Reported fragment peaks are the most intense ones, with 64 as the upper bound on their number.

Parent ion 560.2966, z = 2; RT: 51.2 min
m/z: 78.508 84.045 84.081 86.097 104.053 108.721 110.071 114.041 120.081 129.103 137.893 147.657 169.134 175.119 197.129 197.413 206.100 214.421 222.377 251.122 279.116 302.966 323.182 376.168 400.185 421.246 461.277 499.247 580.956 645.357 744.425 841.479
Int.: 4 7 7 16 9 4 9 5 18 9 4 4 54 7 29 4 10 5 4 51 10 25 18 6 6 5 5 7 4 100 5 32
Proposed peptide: MFPVPSSQVK (fairly high, 90%)
Modified residues: none | Elemental formula: C51H82N12O14S | Calculated mass: 1118.5794 Da | Mass error: -0.7 ppm | Bonds covered: 4 of 9 | From protein: A-kinase anchor protein 11 (AKAP11, Q9UKA4) | Protein positions: 1395-1404 | Measured neutral mass: 1118.579 Da
Interpreted peaks: Q-NH3 immonium = 84.045; K-NH3 immonium = 84.081; M immonium = 104.053; F immonium = 120.081; y1-H2O = 129.103; internal-PV-CO = 169.134; internal-PV = 197.129; a2 = 251.122; b2 = 279.116; y6++ = 323.182; b3 = 376.168; internal-PSSQ = 400.185; y8++ = 421.246; y4 = 461.277; internal-PSSQV = 499.247; y6 = 645.357; y7 = 744.425; y8 = 841.479

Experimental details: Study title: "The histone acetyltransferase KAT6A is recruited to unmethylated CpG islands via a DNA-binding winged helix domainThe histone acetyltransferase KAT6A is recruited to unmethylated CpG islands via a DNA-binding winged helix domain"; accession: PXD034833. The sample was prepared from Homo sapiens. Conditions of this sample: strain: HEK293; material: cells; extract: FLAG immunoprecipitation. enzyme=trypsin. Instrument: Q Exactive HF; fragmentation: HCD.